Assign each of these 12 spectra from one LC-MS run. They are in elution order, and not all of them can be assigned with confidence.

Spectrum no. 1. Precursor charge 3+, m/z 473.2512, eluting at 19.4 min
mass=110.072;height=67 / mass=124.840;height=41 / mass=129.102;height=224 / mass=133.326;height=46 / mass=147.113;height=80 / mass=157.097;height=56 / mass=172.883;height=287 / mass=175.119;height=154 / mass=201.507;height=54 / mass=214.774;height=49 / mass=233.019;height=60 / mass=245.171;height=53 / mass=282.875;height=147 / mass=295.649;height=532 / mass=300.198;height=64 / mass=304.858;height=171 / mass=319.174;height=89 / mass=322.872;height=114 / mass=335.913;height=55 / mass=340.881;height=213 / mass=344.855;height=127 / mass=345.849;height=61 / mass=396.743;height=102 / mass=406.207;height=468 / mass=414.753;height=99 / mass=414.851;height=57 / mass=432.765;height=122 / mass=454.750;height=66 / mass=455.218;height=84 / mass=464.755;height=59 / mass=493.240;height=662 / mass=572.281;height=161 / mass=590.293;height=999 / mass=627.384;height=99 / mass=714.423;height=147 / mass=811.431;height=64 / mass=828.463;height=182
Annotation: 175.119: y(1), 319.174: y(3), 406.207: y(4), 493.240: y(5), 590.293: y(6), 295.649: y(6)++, 129.102: b(2)++, 627.384: b(5), 714.423: b(6), 828.463: b(7), 572.281: y(6)-H2O, 811.431: b(7)-NH3, 454.750: b(8)-NH3++
First choice: KKQELSNPSSGSR
Posterior probability: 99%

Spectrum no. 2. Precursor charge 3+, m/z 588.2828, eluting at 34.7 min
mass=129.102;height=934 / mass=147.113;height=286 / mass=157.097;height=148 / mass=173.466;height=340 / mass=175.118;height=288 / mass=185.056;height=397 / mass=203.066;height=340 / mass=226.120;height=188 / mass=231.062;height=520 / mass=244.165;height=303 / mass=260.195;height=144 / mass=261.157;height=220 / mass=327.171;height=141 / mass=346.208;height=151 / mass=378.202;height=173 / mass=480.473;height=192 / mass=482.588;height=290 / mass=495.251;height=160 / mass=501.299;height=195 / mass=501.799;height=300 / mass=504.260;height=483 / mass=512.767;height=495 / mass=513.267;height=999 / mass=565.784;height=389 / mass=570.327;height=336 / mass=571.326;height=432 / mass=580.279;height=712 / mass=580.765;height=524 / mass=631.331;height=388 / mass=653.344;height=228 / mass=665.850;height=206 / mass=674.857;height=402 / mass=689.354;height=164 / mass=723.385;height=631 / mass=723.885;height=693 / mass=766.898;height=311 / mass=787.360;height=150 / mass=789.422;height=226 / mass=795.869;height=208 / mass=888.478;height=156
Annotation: 147.113: y(1), 244.165: y(2), 501.299: y(4), 631.331: y(11)++, 674.857: y(12)++, 723.385: y(13)++, 482.588: y(13)+++, 766.898: y(14)++, 231.062: b(2), 129.102: y(1)-H2O, 665.850: y(12)-H2O++, 203.066: a(2), 723.885: y(13)++ M+1
First choice: DDSPSSLESSKEEKPK
Posterior probability: 90%

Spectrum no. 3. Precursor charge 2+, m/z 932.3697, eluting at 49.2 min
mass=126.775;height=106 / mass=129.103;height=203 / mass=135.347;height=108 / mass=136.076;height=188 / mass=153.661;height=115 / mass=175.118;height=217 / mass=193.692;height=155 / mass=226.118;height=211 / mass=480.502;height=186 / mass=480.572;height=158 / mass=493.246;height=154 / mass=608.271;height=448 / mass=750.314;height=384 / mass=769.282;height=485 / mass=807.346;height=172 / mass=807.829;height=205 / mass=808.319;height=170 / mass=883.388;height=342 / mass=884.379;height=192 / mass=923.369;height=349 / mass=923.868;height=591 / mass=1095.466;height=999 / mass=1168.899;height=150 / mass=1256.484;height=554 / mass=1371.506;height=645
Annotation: 175.118: y(1), 883.388: y(7), 1095.466: y(9), 1256.484: y(10), 1371.506: y(11), 750.314: y(12)++, 493.246: b(4), 608.271: b(5), 769.282: b(6), 923.369: precursor-H2O++, 923.868: precursor-NH3++, 136.076: imm(Y)
First choice: YSNKDC(cm)PDSAEEYER
Posterior probability: 90%

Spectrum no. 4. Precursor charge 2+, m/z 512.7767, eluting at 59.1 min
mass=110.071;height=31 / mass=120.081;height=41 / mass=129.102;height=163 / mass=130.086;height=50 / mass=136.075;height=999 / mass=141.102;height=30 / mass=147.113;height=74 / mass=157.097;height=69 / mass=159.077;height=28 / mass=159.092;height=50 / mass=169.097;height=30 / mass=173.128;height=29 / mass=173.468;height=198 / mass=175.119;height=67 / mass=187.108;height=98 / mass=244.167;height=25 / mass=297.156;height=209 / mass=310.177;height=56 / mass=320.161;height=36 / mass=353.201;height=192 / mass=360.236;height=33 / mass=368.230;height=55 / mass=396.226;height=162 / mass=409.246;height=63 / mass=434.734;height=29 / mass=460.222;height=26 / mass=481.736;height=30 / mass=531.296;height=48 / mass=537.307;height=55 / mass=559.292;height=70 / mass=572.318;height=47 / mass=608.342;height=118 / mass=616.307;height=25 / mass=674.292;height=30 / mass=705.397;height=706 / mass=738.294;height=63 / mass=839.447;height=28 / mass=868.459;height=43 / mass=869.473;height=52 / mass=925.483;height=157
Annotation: 147.113: y(1), 310.177: y(2), 409.246: y(3), 537.307: y(4), 608.342: y(5), 705.397: y(6), 353.201: y(6)++, 868.459: y(7), 434.734: y(7)++, 925.483: y(8), 157.097: b(2), 320.161: b(3), 616.307: b(6), 130.086: y(1)-NH3, 129.102: a(2), 141.102: PA-CO internal, 169.097: PA internal, 297.156: PAQ internal, 396.226: PAQV internal, 460.222: YPAQ internal, 559.292: PAQVY internal, 136.075: imm(Y)
First choice: VGYPAQVYK
Posterior probability: 99%

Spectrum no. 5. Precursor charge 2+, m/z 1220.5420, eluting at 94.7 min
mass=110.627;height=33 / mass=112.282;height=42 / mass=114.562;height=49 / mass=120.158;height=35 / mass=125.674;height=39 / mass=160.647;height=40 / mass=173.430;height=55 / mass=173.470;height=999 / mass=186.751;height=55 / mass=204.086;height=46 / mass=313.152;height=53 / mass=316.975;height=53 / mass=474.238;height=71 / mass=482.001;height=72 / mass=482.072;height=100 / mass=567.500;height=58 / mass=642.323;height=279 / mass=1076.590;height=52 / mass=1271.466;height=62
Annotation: 474.238: y(4), 642.323: y(6), 313.152: b(4)
First choice: SPGASVSSSLTSLC(cm)SSSSDPAPSDR
Posterior probability: 60%
Other candidates: another sequence or form (prob. 40%)

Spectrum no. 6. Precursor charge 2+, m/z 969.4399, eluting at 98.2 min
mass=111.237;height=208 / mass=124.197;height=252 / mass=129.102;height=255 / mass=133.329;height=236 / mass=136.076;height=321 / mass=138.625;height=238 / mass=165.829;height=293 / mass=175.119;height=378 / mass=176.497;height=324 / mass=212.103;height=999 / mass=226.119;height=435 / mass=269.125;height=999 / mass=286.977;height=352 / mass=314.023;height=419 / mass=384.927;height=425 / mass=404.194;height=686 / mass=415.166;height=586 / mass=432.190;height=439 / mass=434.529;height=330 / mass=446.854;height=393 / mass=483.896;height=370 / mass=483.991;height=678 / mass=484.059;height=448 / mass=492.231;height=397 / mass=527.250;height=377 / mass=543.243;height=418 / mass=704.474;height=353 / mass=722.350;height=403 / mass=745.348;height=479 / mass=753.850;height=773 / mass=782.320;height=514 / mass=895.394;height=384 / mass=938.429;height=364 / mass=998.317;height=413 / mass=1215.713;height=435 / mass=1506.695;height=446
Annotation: 175.119: y(1), 782.320: y(6), 895.394: y(7), 1506.695: y(13), 753.850: y(13)++, 212.103: b(2), 269.125: b(3), 432.190: b(4), 745.348: y(13)-NH3++, 415.166: b(4)-NH3, 404.194: a(4), 136.076: imm(Y)
First choice: NPGYPQSEGLLGEC(cm)M(ox)IR
Posterior probability: 90%

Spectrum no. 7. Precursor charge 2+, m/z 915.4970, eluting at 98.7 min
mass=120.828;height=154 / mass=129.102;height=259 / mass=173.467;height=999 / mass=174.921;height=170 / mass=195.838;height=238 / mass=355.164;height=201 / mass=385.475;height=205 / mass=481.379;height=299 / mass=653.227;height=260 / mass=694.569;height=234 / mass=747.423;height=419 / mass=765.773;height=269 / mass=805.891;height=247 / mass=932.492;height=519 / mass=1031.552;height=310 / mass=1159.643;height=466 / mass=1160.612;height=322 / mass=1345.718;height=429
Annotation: 747.423: y(7), 932.492: y(9), 1031.552: y(10), 1159.643: y(11), 1345.718: y(13)
First choice: LQGSVSVQVNAGPLAYAR
Posterior probability: 90%

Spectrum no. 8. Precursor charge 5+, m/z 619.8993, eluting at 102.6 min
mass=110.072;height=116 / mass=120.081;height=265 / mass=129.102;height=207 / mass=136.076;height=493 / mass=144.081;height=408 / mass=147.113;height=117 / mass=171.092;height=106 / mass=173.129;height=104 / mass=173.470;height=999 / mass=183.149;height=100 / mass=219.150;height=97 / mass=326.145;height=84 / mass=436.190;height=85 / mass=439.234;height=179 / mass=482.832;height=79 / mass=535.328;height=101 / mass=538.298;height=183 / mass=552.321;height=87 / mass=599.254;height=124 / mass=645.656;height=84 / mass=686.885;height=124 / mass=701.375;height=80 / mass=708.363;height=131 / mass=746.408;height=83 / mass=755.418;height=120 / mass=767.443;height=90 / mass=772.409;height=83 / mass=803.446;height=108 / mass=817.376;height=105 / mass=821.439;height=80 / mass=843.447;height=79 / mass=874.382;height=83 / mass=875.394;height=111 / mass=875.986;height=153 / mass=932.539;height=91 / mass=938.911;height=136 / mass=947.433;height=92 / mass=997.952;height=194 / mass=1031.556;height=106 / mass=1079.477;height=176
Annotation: 147.113: y(1), 436.190: y(3), 599.254: y(4), 874.382: y(6), 947.433: y(14)++, 997.952: y(15)++, 1079.477: y(16)++, 439.234: b(4), 552.321: b(5), 129.102: y(1)-H2O, 817.376: y(12)-NH3++, 938.911: y(14)-NH3++, 173.129: a(2), 110.072: imm(H), 120.081: imm(F), 136.076: imm(Y)
First choice: ISTHLVSTVYTQDQHLHNFFQYC(cm)QK
Posterior probability: 90%

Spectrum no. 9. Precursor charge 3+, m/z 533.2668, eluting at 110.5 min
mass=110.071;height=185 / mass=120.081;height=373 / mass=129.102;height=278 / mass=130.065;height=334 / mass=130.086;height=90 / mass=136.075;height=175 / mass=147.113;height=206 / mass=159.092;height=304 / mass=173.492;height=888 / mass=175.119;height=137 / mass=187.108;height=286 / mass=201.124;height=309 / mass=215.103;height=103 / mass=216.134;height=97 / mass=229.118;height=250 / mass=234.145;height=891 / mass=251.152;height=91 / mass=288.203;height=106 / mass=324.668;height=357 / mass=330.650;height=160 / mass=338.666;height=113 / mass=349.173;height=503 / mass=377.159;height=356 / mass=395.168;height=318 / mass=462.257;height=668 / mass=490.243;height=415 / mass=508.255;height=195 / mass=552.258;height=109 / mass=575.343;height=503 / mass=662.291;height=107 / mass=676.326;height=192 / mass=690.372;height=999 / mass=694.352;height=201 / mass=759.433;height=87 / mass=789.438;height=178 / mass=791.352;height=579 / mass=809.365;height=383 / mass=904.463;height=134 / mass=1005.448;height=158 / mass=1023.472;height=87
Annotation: 147.113: y(1), 234.145: y(2), 349.173: y(3), 462.257: y(4), 575.343: y(5), 690.372: y(6), 789.438: y(7), 904.463: y(8), 395.168: b(3), 508.255: b(4), 809.365: b(6), 129.102: y(1)-H2O, 130.086: y(1)-NH3, 216.134: y(2)-H2O, 377.159: b(3)-H2O, 490.243: b(4)-H2O, 676.326: b(5)-H2O, 338.666: b(5)-H2O++, 791.352: b(6)-H2O, 1005.448: b(8)-H2O, 187.108: DV-CO internal, 201.124: DL-CO internal, 215.103: DV internal, 229.118: DL internal, 251.152: HL internal, 552.258: HLWD internal, 110.071: imm(H), 159.092: imm(W)
First choice: EQHLWDVDLLDSK
Posterior probability: 99%

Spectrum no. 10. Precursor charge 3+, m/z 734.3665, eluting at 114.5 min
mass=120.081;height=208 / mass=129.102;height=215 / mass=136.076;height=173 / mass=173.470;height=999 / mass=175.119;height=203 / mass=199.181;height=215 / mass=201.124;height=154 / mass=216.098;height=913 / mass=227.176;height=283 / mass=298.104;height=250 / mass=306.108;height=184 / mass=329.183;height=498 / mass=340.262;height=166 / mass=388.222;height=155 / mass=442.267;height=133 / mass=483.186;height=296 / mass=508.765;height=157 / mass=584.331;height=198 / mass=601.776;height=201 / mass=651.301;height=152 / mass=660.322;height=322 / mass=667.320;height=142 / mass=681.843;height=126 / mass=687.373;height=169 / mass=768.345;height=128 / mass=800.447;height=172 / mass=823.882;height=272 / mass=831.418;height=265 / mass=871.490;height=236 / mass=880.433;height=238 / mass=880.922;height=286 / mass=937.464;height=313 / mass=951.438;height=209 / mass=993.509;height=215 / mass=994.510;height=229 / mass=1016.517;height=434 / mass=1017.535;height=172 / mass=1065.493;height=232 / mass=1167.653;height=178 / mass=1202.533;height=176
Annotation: 175.119: y(1), 660.322: y(5), 951.438: y(7), 1065.493: y(8), 1202.533: y(9), 601.776: y(9)++, 651.301: y(10)++, 823.882: y(13)++, 880.433: y(14)++, 993.509: y(16)++, 216.098: b(2), 329.183: b(3), 442.267: b(4), 340.262: LLL internal, 136.076: imm(Y)
First choice: SQLLLLAC(cm)VHNYQPC(cm)VQR
Posterior probability: 99%

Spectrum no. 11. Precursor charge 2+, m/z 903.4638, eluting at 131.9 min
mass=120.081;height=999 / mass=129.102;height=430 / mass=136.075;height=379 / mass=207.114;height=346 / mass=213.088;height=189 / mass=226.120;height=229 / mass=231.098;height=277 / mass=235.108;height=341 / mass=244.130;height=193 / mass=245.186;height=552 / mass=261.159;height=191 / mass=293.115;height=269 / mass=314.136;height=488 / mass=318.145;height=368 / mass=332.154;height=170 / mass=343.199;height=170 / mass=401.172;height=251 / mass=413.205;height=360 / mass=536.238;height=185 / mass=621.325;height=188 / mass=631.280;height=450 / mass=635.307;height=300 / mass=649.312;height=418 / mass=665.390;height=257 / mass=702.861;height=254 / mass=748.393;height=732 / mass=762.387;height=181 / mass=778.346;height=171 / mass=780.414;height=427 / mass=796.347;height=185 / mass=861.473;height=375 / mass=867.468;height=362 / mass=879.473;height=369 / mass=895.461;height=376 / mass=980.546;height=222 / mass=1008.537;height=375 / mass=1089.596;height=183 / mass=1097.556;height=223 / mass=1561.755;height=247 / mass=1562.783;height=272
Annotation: 245.186: y(2), 665.390: y(5), 780.414: y(6), 879.473: y(7), 235.108: b(2), 1561.755: b(13), 861.473: y(7)-H2O, 318.145: b(3)-H2O, 796.347: b(7)-H2O, 207.114: a(2), 343.199: VDK internal, 536.238: DKYE internal, 120.081: imm(F), 136.075: imm(Y)
First choice: FSTETTFLVDKYEIL
Posterior probability: 90%

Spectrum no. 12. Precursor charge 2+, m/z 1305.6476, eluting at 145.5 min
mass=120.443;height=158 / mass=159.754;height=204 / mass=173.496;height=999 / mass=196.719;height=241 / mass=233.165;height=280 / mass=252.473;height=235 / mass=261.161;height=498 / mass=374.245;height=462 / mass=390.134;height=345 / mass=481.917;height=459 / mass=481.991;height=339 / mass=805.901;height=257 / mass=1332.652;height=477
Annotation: 1332.652: y(12), 261.161: b(2), 374.245: b(3), 233.165: a(2), 390.134: IDC(cm) internal
First choice: IFLIDC(cm)PGVVYPSEDSETDIVLK
Posterior probability: 60%
Other candidates: another sequence or form (prob. 40%)

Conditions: The origin of the sample is Homo sapiens. The sample: material: immortalized podocytes, streptavidin pulldown; treatment: BioID bait Rac1; genotype: nucleotide-free mutant. Digestion: trypsin. Note that the instrument was Orbitrap Fusion.